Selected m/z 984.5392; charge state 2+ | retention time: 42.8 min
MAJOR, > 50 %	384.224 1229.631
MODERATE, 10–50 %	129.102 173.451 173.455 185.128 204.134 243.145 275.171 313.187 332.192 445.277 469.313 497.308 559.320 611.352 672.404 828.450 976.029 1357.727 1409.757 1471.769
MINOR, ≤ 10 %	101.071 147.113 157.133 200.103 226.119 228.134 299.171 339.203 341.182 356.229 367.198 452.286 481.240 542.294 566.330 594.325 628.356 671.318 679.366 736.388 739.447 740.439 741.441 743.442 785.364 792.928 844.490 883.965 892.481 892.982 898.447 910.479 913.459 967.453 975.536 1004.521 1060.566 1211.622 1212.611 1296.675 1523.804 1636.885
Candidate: ALQALNKPQC[Carbamidomethyl]TAINLGAGK (high, 99%)
Modified residues: carbamidomethylation on C10
Monoisotopic mass: 1967.0622 Da
Backbone bonds with an ion: 16 of 18
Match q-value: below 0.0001
Protein: UDP-glucose 4-epimerase (galE, A0AA86DYZ4)
Residues: 243-261
Neutral mass: 1967.064 Da
Order not shown by the fragments: A1-L2, P8-Q9
Assigned peaks:
- 1229.631: y12
- 384.224: b4
- 313.187: b3
- 559.320: y6
- 332.192: y4
- 976.029: parent-NH3++
- 497.308: b5
- 204.134: y2
- 129.102: y1-H2O
- 445.277: y5
- 1471.769: y14
- 1357.727: y13
- 275.171: y3
- 469.313: a5
- 611.352: b6
- 672.404: y7
- 1409.757: b13
- 828.450: y16++
- 243.145: internal-NK
- 185.128: b2
- 892.982: y17++ iso1
- 147.113: y1
- 356.229: a4
- 975.536: parent-H2O++
- 200.103: internal-QA
- 679.366: y13++
- 792.928: y15++
- 739.447: b7
- 228.134: internal-LN
- 736.388: y14++
- 1296.675: b12
- 883.965: y17-NH3++
- 226.119: internal-PQ
- 367.198: b4-NH3
- 542.294: y6-NH3
- 1212.611: y12-NH3
- 1004.521: y10
- 1636.885: b15
- 844.490: y9
- 892.481: y17++
- 671.318: internal-PQC[Carbamidomethyl]TAI
- 101.071: Q immonium
- 157.133: a2
- 743.442: y8
- 1211.622: y12-H2O
- 1523.804: b14
- 594.325: b6-NH3
- 299.171: internal-ALN

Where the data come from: Organisms in this study: Sulfurospirillum multivorans and Sulfurospirillum cavolei NBRC 109482. Experimental condition: material: cells; extract: crude extract, short SDS gel cleanup. Proteolysis: trypsin. Tandem mass spectra were obtained on Orbitrap Fusion by means of HCD fragmentation.